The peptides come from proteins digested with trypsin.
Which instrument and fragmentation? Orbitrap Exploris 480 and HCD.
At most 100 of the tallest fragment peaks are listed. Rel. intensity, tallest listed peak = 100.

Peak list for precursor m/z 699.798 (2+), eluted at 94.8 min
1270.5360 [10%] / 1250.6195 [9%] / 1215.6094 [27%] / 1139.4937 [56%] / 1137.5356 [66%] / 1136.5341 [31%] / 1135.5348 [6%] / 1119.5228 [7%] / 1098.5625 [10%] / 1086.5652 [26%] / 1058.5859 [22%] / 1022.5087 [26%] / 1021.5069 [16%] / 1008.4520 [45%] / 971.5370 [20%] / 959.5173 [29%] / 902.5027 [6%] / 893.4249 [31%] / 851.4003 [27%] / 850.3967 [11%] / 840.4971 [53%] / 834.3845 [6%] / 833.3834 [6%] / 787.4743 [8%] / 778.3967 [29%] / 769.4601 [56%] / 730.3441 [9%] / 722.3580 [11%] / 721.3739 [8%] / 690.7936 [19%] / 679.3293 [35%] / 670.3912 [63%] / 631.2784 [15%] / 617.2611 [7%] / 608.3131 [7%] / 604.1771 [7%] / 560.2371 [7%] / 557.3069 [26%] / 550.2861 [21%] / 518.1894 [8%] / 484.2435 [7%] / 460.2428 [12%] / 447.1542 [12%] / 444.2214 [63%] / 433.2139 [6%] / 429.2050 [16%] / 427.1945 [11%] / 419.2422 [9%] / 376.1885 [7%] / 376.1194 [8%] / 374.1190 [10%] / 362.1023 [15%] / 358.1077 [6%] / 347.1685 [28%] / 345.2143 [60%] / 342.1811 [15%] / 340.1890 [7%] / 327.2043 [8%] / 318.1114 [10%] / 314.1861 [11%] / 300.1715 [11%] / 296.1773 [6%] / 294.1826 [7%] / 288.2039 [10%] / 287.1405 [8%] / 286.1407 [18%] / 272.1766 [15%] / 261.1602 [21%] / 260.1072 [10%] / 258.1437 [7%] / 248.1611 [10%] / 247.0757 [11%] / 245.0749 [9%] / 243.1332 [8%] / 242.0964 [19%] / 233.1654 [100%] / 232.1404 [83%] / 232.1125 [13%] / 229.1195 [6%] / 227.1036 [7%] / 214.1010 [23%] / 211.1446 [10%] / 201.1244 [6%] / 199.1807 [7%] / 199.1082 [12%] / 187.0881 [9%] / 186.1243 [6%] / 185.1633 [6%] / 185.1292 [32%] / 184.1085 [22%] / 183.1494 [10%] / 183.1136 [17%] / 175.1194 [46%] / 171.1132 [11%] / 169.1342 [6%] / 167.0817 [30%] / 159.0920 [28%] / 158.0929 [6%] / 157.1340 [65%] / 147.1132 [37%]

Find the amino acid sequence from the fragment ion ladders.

The precursor is at m/z 699.798, its charge is 2+, and its neutral mass is 1397.581 Da.

Series: y; read from: C-terminus; start: water plus a proton (19.018):
y1 175.1194: +156.1016 = R
y2 288.2039: +113.0845 = L/I
y3 419.2422: +131.0383 = M
y4 550.2861: +131.0439 = M
y5 679.3293: +129.0432 = E
y6 778.3967: +99.0674 = V
y7 893.4249: +115.0282 = D
y8 1008.4520: +115.0271 = D
y9 1139.4937: +131.0417 = M
y10 1270.5360: +131.0423 = M
How far from the last y ion to MH+? 128.05 = Q

The peptide matched here is QMMDDVEMMIR; its mass is calculated as 1397.581 Da. These steps cannot tell L from I.

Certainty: very strong
Identified fragments:
- y1-NH3, 158.0929
- y1, 175.1194
- a2, 232.1125
- b2-H2O, 242.0964
- b2, 260.1072
- y2, 288.2039
- b3-NH3, 374.1190
- y3, 419.2422
- y4, 550.2861
- b5-NH3, 604.1771
- y5, 679.3293
- p-H2O++, 690.7936
- y6, 778.3967
- y7, 893.4249
- y8, 1008.4520
- y9, 1139.4937
- y10, 1270.5360